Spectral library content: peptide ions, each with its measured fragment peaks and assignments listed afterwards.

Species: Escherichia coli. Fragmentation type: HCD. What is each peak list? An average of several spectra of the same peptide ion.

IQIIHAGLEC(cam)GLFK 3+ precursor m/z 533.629
120.081,100 = immonium F / 129.066,10 = int(AG) / 129.102,59 = y1-H2O+ / 130.086,36 = y1-NH3+ /
131.118,69 / 136.076,20 / 143.118,12 = int(GL-CO) / 147.113,59 = y1+ /
157.134,8 / 166.061,17 / 166.086,8 / 169.134,9 /
171.113,7 = int(GL) / 173.128,37 / 175.119,17 / 181.109,15 = int(HA-CO) /
187.071,11 / 187.144,12 / 196.145,14 / 197.129,22 /
199.181,24 = int(II-CO) / 201.123,26 / 208.097,17 / 209.103,43 = int(HA) /
214.155,43 = a2+ / 215.139,10 / 223.155,11 = int(IH-CO) / 224.139,14 = b2-H2O+ /
225.123,31 = b2-NH3+ / 227.175,9 = int(II) / 234.124,9 / 243.154,8 /
251.150,30 = int(IH) / 276.170,12 = y2-H2O+ / 294.181,65 = y2+ / 322.187,11 = int(IHA) /
331.143,13 = int(C(cam)GL) / 337.223,8 = b3-H2O+ / 355.234,18 = b3+ / 364.234,41 = int(IIH) /
407.267,7 = y3+ / 435.272,7 = int(IIHA) / 447.272,15 / 464.288,19 = y4+ /
475.266,26 / 546.305,11 / 566.285,69 = y10++ / 603.326,11 /
622.827,11 = y11++ / 624.318,33 = y5+ / 679.368,9 = y12++ / 716.411,8 = b7-NH3+ /
734.394,13 = y13-H2O++ / 734.887,31 = y13-NH3++ / 753.360,24 = y6+ / 839.391,7 /
866.445,10 = y7+ / 923.466,81 = y8+ / 985.456,8 / 994.503,91 = y9+ /
1062.505,12 / 1131.562,40 = y10+ / 1175.590,10 = b11-NH3+ / 1244.646,11 = y11+
Chance of being right: 0.99

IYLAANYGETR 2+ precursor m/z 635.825
90.042,2 / 97.935,3 / 101.071,4 / 102.055,3 = immonium E /
104.053,3 / 110.072,9 / 110.500,3 / 112.087,3 = immonium R-NH3 /
115.087,2 / 120.081,19 / 129.102,14 / 130.086,3 /
133.061,2 / 136.076,64 = immonium Y / 143.118,2 / 147.113,6 /
157.133,9 = int(LA-CO) / 158.092,5 = y1-NH3+ / 159.076,2 / 173.128,6 /
175.119,25 = y1+ / 177.102,8 / 183.149,4 / 185.128,11 = int(LA) /
185.164,2 / 186.087,3 = int(AN) / 187.107,2 / 200.139,4 /
201.123,5 / 205.097,4 / 211.144,2 / 215.139,4 /
228.134,2 / 244.092,2 / 249.159,100 = a2+ / 256.165,4 = int(LAA) /
257.124,2 = int(AAN) / 259.140,2 / 276.166,14 = y2+ / 277.154,82 = b2+ /
305.160,11 / 314.116,3 / 314.207,2 / 348.192,8 = int(YLA) /
390.238,14 = b3+ / 405.209,2 = y3+ / 419.229,4 = int(YLAA) / 436.200,2 /
461.276,3 = b4+ / 462.230,14 = y4+ / 500.257,3 / 548.319,4 /
625.293,12 = y5+ / 722.309,3 = y6-NH3+ / 739.336,23 = y6+ / 793.344,2 = y7-NH3+ /
810.373,44 = y7+ / 864.383,3 = y8-NH3+ / 873.462,3 / 881.410,69 = y8+ /
937.454,2 / 977.468,3 = b9-H2O+ / 994.494,69 = y9+ / 1157.557,12 = y10+
Chance of being right: 0.99

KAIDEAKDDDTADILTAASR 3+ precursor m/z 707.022
120.081,5 / 129.102,72 / 136.076,5 / 155.118,5 /
169.097,5 / 173.092,6 = int(TA) / 175.119,13 = y1+ / 182.129,4 = b2-H2O+ /
183.113,7 = b2-NH3+ / 197.165,5 / 199.181,6 = int(IL-CO) / 200.139,13 = b2+ /
201.123,8 / 227.176,5 = int(IL) / 245.125,5 = y2-NH3+ / 262.151,6 = y2+ /
295.213,6 = b3-H2O+ / 313.223,11 = b3+ / 333.188,12 = y3+ / 404.224,30 = y4+ /
412.229,5 / 428.250,13 = b4+ / 493.743,9 = b9++ / 505.272,99 = y5+ /
551.257,11 = b10++ / 557.293,8 = b5+ / 587.781,4 / 592.774,7 = b11-H2O++ /
600.341,5 = y6-H2O+ / 601.780,6 = b11++ / 618.356,100 = y6+ / 623.300,6 /
628.335,10 = b6+ / 637.300,7 = b12++ / 685.807,10 = b13-H2O++ / 686.303,10 = b13-NH3++ /
694.812,64 = b13++ / 701.349,4 = parent-NH3+++ / 731.440,40 = y7+ / 737.357,8 = y14-H2O++ /
746.366,6 = y14++ / 751.354,13 = b14++ / 756.423,5 = b7+ / 781.884,6 = y15++ /
846.469,58 = y8+ / 871.449,4 = b8+ / 886.416,5 / 895.405,6 = y17-NH3++ /
903.920,7 = y17++ / 904.421,15 = y17++ iso1 / 917.504,30 = y9+ / 949.453,12 /
960.462,9 = y18++ / 986.475,7 = b9+ / 995.981,10 = y19++ / 1018.552,17 = y10+ /
1072.513,7 / 1076.399,5 / 1101.503,8 = b10+ / 1133.576,8 = y11+ /
1248.603,6 = y12+ / 1260.521,4 / 1363.633,13 = y13+ / 1388.614,10 = b13+
Chance of being right: 0.99

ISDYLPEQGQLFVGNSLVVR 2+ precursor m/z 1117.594
175.120,20 = y1+ / 212.105,6 / 226.157,7 / 227.104,8 /
230.115,7 / 244.131,6 / 244.167,7 / 246.158,7 /
277.156,6 / 279.100,6 / 298.143,7 = b3-H2O+ / 313.190,8 /
316.152,17 = b3+ / 355.163,13 = int(PEQ) / 365.224,15 / 366.131,27 = int(SDY) /
366.223,7 / 383.230,7 / 392.185,6 = int(DYL) / 451.222,17 = a4+ /
479.216,33 = b4+ / 528.290,6 / 540.242,6 = int(PEQGQ) / 593.303,6 /
609.343,6 / 610.324,42 / 611.327,44 / 630.326,10 /
744.442,26 = y7+ / 776.394,11 / 813.439,6 = y15-NH3++ / 821.955,23 = y15++ /
822.459,26 = y15++ iso1 / 843.505,17 = y8+ / 854.456,6 / 855.450,21 /
919.463,7 / 940.476,11 / 990.583,26 = y9+ / 1004.504,9 /
1007.477,8 / 1037.571,6 / 1037.902,9 / 1038.549,7 /
1053.553,9 / 1100.562,10 / 1101.549,6 / 1103.663,13 = y10+ /
1109.563,7 / 1112.572,9 / 1182.590,21 / 1195.622,7 /
1252.669,6 / 1288.759,26 = y12+ / 1303.670,6 / 1381.702,12 /
1416.807,8 = y13+ / 1494.770,8 / 1546.845,6 / 1625.873,8 = y15-NH3+ /
1642.906,100 = y15+ / 1738.871,6 / 1777.880,7 / 1778.913,6
Chance of being right: 0.99

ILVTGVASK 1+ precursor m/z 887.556
62.480,4 / 72.081,28 = immonium V / 84.081,7 = immonium K-NH3 / 86.097,37 = immonium L/I /
97.366,10 / 98.612,3 / 98.618,5 / 110.071,4 /
129.102,23 = y1-H2O+ / 147.112,18 = y1+ / 199.180,33 = a2+ / 201.123,13 = int(VT) /
216.134,5 = y2-H2O+ / 227.175,100 = b2+ / 228.134,5 = int(GVA) / 234.144,40 = y2+ /
240.134,10 / 272.161,10 / 281.223,14 / 287.172,5 = y3-H2O+ /
296.195,6 = int(LVT-H2O) / 298.214,3 / 305.181,92 = y3+ / 314.208,5 = int(LVT) /
326.242,23 = b3+ / 329.183,25 = int(TGVA) / 329.219,10 / 341.221,3 /
353.219,5 / 357.213,20 = int(VTGV) / 367.235,12 / 371.228,34 = int(LVTG) /
380.291,5 / 383.266,5 / 385.244,20 / 398.203,3 /
404.249,30 = y4+ / 409.284,5 = b4-H2O+ / 416.214,3 / 425.276,4 /
427.293,6 = b4+ / 428.249,11 / 439.292,4 / 442.264,12 /
442.315,4 / 456.318,19 = a5+ / 461.272,59 = y5+ / 466.299,21 = b5-H2O+ /
470.297,40 / 484.313,74 = b5+ / 537.341,5 / 538.359,5 /
541.334,24 / 555.340,19 / 562.319,90 = y6+ / 565.372,10 = b6-H2O+ /
583.381,27 = b6+ / 609.393,3 / 624.373,4 / 642.383,5 /
643.369,3 / 654.420,10 = b7+ / 661.386,34 = y7+ / 869.548,11 = parent-H2O+
Chance of being right: 0.99